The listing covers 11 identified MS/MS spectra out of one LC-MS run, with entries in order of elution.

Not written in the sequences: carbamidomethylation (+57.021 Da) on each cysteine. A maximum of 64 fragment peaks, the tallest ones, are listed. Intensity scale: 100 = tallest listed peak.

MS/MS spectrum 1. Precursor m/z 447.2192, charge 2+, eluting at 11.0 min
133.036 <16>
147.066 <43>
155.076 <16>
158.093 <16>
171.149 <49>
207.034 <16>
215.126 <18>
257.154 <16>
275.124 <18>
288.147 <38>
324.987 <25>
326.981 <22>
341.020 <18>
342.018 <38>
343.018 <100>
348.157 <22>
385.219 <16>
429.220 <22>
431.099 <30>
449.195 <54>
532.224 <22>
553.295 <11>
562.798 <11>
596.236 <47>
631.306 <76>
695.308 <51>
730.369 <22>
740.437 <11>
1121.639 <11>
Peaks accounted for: {"y4": 449.195, "y5": 596.236, "y6": 695.308, "y6^2": 348.157, "y1-NH3": 158.093, "y7-CH4SO": 730.369, "a2": 171.149}
Candidates:
1) VVVM[Oxidation]GCGR (90%)

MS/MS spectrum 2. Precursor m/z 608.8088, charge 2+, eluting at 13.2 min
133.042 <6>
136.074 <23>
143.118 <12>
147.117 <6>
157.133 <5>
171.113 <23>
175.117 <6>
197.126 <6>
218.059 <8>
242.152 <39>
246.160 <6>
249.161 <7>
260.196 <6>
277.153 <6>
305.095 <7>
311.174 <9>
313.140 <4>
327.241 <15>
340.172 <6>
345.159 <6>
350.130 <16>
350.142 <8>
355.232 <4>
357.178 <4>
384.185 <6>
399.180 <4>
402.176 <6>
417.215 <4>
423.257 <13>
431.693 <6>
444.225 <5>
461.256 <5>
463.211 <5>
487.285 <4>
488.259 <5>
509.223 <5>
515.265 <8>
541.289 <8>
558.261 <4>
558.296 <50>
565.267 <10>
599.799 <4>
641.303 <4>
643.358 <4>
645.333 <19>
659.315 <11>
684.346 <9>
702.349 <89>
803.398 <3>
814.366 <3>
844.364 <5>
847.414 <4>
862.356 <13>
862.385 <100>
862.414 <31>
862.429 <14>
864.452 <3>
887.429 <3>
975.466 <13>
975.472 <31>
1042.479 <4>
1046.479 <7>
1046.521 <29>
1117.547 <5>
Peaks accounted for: {"y1": 175.117, "y2": 246.160, "y5": 558.296, "y6": 645.333, "y7": 702.349, "y8": 862.385, "y8^2": 431.693, "y9": 975.466, "y10": 1046.521, "y11": 1117.547, "b2": 171.113, "b3": 242.152, "b4": 355.232, "b5": 515.265, "b7": 659.315, "b11": 1042.479, "y4-NH3": 444.225, "y7-H2O": 684.346, "y8-H2O": 844.364, "b7-H2O": 641.303, "a2": 143.118, "a4": 327.241, "precursor-H2O^2": 599.799, "CG internal": 218.059, "ALC internal": 345.159, "PSQA internal": 384.185, "C(cam) immonium": 133.042}
Candidates:
1) VAALCGSPSQAR (99%)

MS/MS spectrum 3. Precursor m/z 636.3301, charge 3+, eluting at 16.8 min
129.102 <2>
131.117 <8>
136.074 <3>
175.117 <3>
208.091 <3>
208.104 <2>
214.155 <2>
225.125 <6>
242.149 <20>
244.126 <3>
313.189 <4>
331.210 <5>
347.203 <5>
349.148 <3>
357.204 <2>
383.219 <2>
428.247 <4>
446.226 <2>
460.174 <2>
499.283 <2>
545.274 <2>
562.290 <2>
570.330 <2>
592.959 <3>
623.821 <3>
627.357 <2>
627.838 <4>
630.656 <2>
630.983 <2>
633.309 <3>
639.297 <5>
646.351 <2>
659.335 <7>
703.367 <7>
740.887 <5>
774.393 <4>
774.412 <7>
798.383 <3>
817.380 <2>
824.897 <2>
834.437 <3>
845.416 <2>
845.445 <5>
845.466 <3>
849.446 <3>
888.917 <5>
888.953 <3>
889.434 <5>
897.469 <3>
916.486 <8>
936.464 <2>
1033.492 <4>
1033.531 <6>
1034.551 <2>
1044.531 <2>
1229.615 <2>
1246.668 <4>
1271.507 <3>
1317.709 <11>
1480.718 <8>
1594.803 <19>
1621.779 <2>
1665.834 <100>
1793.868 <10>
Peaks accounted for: {"y1": 175.117, "y3": 347.203, "y5": 639.297, "y7": 849.446, "y8": 936.464, "y9": 1033.531, "y11": 1246.668, "y11^2": 623.821, "y12": 1317.709, "y13^2": 740.887, "y14": 1594.803, "y15": 1665.834, "y16": 1793.868, "b2": 242.149, "b3": 313.189, "y11-NH3": 1229.615, "y15-NH3^2": 824.897, "y16-NH3^2": 888.953, "b2-NH3": 225.125, "a2": 214.155, "precursor-NH3^3": 630.656, "ANY internal": 349.148, "Y immonium": 136.074}
Candidates:
1) LQANYAGRPSPLYEATR (99%)

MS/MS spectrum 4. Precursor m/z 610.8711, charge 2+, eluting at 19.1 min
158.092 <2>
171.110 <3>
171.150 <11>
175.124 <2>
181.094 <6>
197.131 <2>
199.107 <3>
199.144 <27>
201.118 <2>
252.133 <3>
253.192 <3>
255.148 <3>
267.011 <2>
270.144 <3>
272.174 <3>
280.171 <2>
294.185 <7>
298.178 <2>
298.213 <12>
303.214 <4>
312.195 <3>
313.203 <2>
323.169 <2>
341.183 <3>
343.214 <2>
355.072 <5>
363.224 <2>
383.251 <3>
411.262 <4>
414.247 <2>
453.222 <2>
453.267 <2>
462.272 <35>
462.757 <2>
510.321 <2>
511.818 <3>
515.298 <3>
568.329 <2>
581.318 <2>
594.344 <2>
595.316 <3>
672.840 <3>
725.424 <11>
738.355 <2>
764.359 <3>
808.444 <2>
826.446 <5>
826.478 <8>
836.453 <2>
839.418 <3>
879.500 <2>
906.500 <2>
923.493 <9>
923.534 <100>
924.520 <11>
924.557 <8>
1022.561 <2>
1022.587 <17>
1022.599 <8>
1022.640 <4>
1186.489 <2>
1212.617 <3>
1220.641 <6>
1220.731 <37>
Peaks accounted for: {"y2": 272.174, "y3": 343.214, "y4": 414.247, "y5": 515.298, "y7": 725.424, "y7^2": 363.224, "y8": 826.478, "y9": 923.534, "y9^2": 462.272, "y10": 1022.599, "b2": 199.144, "b3": 298.213, "y1-NH3": 158.092, "y2-NH3": 255.148, "y6-H2O": 594.344, "y6-NH3": 595.316, "y9-NH3": 906.500, "y9-H2O^2": 453.267, "a2": 171.150, "VP internal": 197.131, "PT internal": 199.107, "PTA-H2O internal": 252.133, "PTA internal": 270.144, "VPT internal": 298.178, "PTL internal": 312.195, "PTAA internal": 341.183, "VPTL internal": 411.262}
Candidates:
1) VVVPTLPTAAPR (99%)

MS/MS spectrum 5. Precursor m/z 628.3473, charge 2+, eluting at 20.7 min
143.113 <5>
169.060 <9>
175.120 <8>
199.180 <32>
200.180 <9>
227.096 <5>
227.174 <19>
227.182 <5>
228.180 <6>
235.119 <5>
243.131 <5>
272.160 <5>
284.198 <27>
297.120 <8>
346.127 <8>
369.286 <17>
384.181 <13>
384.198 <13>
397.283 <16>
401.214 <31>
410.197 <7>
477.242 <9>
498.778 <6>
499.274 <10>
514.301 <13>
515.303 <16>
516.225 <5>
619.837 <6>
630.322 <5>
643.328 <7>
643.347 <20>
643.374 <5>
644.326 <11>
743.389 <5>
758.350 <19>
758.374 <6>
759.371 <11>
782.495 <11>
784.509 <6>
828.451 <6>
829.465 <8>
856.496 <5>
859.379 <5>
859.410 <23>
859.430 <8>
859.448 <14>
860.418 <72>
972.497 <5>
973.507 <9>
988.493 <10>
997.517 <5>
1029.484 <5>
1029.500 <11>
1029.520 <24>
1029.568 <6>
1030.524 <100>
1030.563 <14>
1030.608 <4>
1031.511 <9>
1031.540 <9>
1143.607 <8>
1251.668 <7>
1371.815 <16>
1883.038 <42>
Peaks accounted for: {"y1": 175.120, "y3": 401.214, "y4": 514.301, "y5": 643.347, "y6": 758.374, "y7": 859.410, "y8": 972.497, "y9": 1029.520, "b2": 227.174, "b3": 284.198, "b4": 397.283, "y3-NH3": 384.181, "a2": 199.180, "a4": 369.286, "precursor-NH3^2": 619.837, "GIT internal": 272.160, "TDE internal": 346.127}
Candidates:
1) LLGITDEIPER (99%)

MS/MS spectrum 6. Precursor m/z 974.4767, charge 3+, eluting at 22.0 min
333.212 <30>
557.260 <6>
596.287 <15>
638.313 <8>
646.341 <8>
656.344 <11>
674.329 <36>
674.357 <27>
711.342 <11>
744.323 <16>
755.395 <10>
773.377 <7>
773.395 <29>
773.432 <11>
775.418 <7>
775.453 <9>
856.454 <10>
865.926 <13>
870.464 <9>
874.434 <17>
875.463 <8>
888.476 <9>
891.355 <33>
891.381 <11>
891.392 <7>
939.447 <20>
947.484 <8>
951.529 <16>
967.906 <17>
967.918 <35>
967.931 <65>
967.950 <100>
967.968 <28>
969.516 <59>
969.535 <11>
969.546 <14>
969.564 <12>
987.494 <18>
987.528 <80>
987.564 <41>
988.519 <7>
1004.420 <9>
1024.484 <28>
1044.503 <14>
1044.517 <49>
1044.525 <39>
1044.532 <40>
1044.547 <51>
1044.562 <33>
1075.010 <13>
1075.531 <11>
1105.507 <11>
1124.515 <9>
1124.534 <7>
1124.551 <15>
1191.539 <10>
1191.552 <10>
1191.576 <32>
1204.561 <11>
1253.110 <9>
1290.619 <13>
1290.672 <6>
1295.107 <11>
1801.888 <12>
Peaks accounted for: {"y3": 333.212, "y7": 775.418, "y9": 947.484, "y10": 1044.532, "y11": 1191.576, "y11^2": 596.287, "y12": 1290.619, "y13^2": 711.342, "y18^2": 967.950, "y19^2": 1024.484, "y20^2": 1075.010, "y21^2": 1124.551, "y24^2": 1253.110, "b7": 674.329, "b8": 773.395, "b9": 874.434, "b10": 987.528, "b6-H2O": 557.260, "b8-H2O": 755.395, "b9-H2O": 856.454, "b10-H2O": 969.516, "a7": 646.341}
Candidates:
1) TTDVTGVVTLPEGTEMVM[Oxidation]PGDNTNISVK (90%)

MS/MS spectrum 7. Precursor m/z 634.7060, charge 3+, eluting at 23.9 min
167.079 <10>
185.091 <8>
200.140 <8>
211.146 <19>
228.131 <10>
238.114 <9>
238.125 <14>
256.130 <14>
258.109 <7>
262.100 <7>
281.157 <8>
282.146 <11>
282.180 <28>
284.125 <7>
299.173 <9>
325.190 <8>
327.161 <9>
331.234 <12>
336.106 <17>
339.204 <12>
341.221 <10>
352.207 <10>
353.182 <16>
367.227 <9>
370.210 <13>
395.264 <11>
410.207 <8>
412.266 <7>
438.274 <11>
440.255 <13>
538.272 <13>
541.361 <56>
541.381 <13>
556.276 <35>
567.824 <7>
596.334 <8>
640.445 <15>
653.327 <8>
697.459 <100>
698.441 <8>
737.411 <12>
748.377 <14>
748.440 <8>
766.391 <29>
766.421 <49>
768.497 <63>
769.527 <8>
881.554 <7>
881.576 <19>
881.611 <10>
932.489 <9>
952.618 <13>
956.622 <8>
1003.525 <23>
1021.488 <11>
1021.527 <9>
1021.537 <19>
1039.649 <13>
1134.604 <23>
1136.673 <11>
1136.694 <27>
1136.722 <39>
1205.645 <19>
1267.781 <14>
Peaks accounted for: {"y3": 331.234, "y5": 541.381, "y6": 640.445, "y7": 697.459, "y8": 768.497, "y9": 881.576, "y10": 952.618, "y11": 1039.649, "y12": 1136.694, "b2": 228.131, "b3": 299.173, "b4": 370.210, "b6": 556.276, "b7": 653.327, "b8": 766.421, "b11": 1021.527, "b12": 1134.604, "b13": 1205.645, "b3-H2O": 281.157, "b3-NH3": 282.146, "b4-NH3": 353.182, "b5-NH3": 410.207, "b6-H2O": 538.272, "b10-H2O": 932.489, "b11-H2O": 1003.525, "a2": 200.140, "PS internal": 185.091, "PL internal": 211.146, "PSA internal": 256.130, "AGE internal": 258.109, "PLA internal": 282.180, "GEP internal": 284.125, "PLAL internal": 395.264}
Candidates:
1) QVAAGEPLPSALAGVPLALK (99%)

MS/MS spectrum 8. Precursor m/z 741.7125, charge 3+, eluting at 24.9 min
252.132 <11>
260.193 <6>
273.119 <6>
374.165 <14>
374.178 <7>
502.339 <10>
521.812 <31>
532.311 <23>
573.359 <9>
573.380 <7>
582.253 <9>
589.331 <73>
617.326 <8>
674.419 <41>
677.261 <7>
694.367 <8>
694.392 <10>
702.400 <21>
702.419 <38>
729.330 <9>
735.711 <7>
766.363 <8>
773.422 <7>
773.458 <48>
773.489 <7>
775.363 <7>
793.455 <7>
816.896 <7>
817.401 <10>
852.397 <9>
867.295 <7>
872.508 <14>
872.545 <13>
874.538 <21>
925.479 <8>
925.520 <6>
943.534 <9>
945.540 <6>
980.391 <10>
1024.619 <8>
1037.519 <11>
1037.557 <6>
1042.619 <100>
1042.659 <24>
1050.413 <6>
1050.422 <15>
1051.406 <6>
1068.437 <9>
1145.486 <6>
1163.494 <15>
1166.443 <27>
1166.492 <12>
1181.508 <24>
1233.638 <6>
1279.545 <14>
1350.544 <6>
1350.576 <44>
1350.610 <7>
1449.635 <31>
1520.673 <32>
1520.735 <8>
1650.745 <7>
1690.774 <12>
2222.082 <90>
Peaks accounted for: {"y4": 502.339, "y5": 573.380, "y6": 674.419, "y7": 773.489, "y8": 874.538, "y10": 1042.619, "y10^2": 521.812, "y17^2": 925.479, "b3": 273.119, "b4": 374.165, "b10": 1068.437, "b11": 1181.508, "b16": 1650.745, "y10-H2O": 1024.619, "b7-H2O": 729.330, "b10-H2O": 1050.422, "b10-NH3": 1051.406, "b11-H2O": 1163.494, "precursor-H2O^3": 735.711}
Candidates:
1) SANTPFESM[Oxidation]SLPATVTATLLR (90%)

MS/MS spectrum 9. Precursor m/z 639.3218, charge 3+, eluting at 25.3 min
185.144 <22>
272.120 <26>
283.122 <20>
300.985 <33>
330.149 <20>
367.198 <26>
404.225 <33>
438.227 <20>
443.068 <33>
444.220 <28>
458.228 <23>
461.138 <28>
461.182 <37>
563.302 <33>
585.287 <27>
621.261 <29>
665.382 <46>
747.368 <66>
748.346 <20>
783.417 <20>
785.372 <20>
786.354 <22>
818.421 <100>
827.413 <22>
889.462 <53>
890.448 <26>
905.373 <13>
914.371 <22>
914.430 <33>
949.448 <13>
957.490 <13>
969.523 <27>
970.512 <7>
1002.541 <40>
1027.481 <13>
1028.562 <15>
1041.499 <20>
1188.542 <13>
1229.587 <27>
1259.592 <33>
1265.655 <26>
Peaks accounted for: {"y6": 747.368, "y7": 818.421, "y8": 889.462, "y9": 1002.541, "b6": 585.287, "b8": 785.372, "b10": 1027.481, "y3-NH3": 444.220, "b4-H2O": 367.198, "b5-H2O": 438.227}
Candidates:
1) EALAAEAEELAANATQWK (90%)

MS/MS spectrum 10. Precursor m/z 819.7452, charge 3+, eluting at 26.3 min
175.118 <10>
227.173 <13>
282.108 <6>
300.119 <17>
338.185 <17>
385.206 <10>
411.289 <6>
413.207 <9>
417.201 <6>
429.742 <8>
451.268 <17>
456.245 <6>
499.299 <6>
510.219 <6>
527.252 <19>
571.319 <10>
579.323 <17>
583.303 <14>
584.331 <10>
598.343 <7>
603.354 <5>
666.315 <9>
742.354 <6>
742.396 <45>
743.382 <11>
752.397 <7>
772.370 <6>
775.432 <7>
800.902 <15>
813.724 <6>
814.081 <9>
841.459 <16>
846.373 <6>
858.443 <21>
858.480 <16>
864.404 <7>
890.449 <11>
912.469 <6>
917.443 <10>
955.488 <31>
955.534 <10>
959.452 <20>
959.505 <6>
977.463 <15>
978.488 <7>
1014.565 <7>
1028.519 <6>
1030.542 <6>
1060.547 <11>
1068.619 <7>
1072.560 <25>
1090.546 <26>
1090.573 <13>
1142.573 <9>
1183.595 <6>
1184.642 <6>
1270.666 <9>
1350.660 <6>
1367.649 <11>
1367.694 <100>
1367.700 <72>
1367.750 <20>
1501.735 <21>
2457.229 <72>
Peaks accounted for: {"y1": 175.118, "y2": 338.185, "y3": 451.268, "y4": 579.323, "y5": 742.396, "y6": 841.459, "y7": 955.488, "y9": 1183.595, "y10": 1270.666, "y11": 1367.694, "b2": 227.173, "b4": 411.289, "b5": 571.319, "b7": 775.432, "b8": 890.449, "b9": 977.463, "b10": 1090.573, "y9-H2O^2": 583.303, "y11-NH3": 1350.660, "b9-H2O": 959.452, "b10-H2O": 1072.560, "precursor-NH3^3": 814.081, "PSD-H2O internal": 282.108, "PSD internal": 300.119, "SIPS internal": 385.206}
Candidates:
1) IILACGFDSIPSDLNVYQLYR (90%)

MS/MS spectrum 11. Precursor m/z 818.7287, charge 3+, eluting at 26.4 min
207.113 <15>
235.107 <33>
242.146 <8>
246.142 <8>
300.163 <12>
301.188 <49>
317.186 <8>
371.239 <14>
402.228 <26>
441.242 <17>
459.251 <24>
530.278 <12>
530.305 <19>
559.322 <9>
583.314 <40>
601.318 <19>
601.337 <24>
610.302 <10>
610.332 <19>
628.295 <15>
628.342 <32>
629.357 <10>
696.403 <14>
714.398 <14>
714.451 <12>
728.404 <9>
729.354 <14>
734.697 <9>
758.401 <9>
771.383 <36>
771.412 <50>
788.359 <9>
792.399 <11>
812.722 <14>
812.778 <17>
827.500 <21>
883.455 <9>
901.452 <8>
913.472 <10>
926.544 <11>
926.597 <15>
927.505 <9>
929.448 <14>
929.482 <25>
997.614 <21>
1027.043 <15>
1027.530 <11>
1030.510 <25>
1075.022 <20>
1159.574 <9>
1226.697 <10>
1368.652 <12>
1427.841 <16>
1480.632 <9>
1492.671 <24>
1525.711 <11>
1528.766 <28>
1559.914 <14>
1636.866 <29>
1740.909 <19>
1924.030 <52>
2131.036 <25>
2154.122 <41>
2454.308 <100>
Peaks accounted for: {"y5": 559.322, "y7": 771.412, "y9": 929.482, "y10": 1030.510, "y11": 1159.574, "y13": 1492.671, "y19^2": 1075.022, "b2": 235.107, "b13": 1525.711, "y3-NH3": 300.163, "y19-H2O": 2131.036, "a2": 207.113, "precursor-H2O^3": 812.722}
Candidates:
1) AYAPFADLIWM[Oxidation]ETGTPDLEAAR (90%)

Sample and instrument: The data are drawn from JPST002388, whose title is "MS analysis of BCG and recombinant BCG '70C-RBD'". Digested with trypsin. Spectra from TripleTOF 5600.